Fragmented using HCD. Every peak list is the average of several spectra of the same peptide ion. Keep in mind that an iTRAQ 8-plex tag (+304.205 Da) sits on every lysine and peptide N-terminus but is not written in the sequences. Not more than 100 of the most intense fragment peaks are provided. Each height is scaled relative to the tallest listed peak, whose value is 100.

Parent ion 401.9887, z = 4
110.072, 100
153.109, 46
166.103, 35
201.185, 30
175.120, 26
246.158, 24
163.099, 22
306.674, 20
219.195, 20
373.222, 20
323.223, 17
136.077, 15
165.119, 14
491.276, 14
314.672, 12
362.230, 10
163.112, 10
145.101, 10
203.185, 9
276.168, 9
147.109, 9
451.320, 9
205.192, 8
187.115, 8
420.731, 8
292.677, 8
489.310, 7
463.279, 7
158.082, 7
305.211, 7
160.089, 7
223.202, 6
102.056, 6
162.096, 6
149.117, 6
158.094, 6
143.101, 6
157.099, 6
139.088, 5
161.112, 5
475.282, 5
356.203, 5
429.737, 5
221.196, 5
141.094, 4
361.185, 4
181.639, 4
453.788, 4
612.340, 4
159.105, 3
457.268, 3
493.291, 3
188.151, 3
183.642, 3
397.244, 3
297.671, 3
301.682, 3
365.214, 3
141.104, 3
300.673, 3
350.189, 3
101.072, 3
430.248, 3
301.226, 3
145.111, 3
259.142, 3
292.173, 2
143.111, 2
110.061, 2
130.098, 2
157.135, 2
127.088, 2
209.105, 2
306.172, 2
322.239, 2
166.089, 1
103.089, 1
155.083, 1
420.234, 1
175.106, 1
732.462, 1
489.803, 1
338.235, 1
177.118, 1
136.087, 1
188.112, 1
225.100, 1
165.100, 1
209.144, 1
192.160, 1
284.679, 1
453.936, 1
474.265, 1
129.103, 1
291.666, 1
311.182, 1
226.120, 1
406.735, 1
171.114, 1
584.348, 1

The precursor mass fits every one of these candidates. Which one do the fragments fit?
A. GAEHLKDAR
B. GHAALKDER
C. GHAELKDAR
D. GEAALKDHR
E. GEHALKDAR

E, peptide GEHALKDAR.

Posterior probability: 0.99
Peak identities: 110.072 imm(H), 175.120 y1+, 246.158 y2+, 491.276 b2+, 314.672 b3++, 362.230 b1+, 489.310 y6++, 463.279 a2+, 305.211 tag ion, 102.056 imm(E), 158.094 y1-NH3+, 361.185 y3+, 453.788 y5++, 397.244 y4++, 350.189 b4++, 732.462 internal ALKD, 489.803 y6++ iso1, 453.936 b7+++, 406.735 b5++